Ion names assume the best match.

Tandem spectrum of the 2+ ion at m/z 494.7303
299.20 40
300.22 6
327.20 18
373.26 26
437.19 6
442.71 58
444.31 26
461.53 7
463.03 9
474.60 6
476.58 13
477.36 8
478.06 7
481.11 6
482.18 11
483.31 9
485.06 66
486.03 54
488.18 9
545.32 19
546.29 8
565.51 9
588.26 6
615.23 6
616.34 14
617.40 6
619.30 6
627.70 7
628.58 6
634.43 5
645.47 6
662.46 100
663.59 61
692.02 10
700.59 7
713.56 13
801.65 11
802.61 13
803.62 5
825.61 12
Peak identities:
y3: 373.26
y4: 444.31
y5: 662.46
y6: 825.61
b2: 327.20
b3: 545.32
b4: 616.34
y5-NH3: 645.47
a2: 299.20
a4: 588.26
b3 M+1: 546.29
b4 M+1: 617.40
ID: YYW[Dioxidation]APTR, good
Elemental formula: C47H61N11O13
Theoretical neutral mass: 987.4450 Da
Error: +1.0 ppm
Share of listed intensity explained: 39%

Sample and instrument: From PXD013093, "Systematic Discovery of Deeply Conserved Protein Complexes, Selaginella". Origin (species): Selaginella moellendorffii. The sample: run type: fraction series; material: green tissue; extract: native protein extract, size exclusion chromatography; fraction: SEC fraction 04. The sample was digested using trypsin. Instrument for these spectra: Orbitrap Fusion Lumos. Expect fragment mass errors of up to 0.5 m/z.